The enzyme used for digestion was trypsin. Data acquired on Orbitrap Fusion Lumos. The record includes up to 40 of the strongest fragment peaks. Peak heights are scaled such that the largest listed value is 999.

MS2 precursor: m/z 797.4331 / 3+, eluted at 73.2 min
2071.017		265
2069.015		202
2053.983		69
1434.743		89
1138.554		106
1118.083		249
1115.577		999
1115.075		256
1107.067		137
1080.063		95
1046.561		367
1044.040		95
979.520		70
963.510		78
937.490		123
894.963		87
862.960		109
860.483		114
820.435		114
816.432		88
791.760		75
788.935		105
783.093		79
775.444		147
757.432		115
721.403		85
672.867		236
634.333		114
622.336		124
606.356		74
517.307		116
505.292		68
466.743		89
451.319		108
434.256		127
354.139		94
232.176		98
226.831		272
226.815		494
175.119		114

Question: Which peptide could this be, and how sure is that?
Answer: (+304.21)-EAEYK(+304.21)DWTIEQITR - almost certain

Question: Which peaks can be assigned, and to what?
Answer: y1 175.12 | b1 434.26 | b2 505.29 | y4 517.31 | b3 634.33 | b6++ 672.87 | y10-NH3++ 788.94 | parent-NH3+++ 791.76 | b8++ 816.43 | y7 860.48 | b10++ 937.49 | y8 1046.56

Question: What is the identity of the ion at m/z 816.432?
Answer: Peak at m/z 816.432, assigned b8++: the first 8 residues (EAEYKDWT), charge 2+.

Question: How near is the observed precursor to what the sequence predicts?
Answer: From the calculated m/z, 797.4331, an error of 0.0 ppm follows.

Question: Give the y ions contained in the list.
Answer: y1, y4, y7 and y8.

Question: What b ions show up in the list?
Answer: b1, b2, b3, b6, b8 and b10.